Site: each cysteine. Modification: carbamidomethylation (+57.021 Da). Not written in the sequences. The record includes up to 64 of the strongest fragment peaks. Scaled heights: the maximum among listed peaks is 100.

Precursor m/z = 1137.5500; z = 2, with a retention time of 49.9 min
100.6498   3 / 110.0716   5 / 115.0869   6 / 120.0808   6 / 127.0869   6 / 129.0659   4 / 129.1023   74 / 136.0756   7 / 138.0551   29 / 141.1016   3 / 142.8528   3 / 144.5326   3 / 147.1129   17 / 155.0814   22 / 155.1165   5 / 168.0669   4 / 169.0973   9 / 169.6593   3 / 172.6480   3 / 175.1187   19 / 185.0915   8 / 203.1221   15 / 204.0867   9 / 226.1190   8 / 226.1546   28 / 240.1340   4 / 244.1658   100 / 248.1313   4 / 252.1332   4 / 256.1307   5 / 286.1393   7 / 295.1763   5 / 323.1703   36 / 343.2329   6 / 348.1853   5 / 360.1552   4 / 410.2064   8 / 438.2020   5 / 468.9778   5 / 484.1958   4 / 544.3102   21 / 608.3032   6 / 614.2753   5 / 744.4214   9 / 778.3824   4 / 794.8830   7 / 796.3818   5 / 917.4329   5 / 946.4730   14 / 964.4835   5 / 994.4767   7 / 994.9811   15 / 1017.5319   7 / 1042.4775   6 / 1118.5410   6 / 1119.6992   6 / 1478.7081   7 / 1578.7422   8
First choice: VADPGPASTGSNTTASDSLGGSVPK selected as M+1 90%
Modified residues: none | Matched intensity: 60% | Protein: Ras-responsive element-binding protein 1 (RREB1, Q92766) | Protein positions: 1086-1110 | Taxon: Homo sapiens | Neutral mass: 2273.085 Da (M+1 peak)
Matched peaks: y2 (244.1658), y1-H2O (129.1023), internal-PGPA (323.1703), y2-H2O (226.1546), y6 (544.3102), y1 (147.1129), y22++ M+1 (994.9811), y10 (946.4730), y8 (744.4214), internal-GPA (226.1190), y17 (1578.7422), y11 (1017.5319), y22++ (994.4767), b3 (286.1393), b7 (608.3032), y3 (343.2329), internal-PAS (256.1307), y20++ (917.4329), b9 (796.3818), b9-H2O (778.3824), internal-PGP (252.1332)

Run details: Sample from Homo sapiens. Experimental condition: material: peripheral blood mononuclear cells; treatment: inflammatory stimulation; extract: nuclear proteins; method: Q Exactive LC-MS/MS. Cleaved with trypsin. Note that fragmentation was by HCD.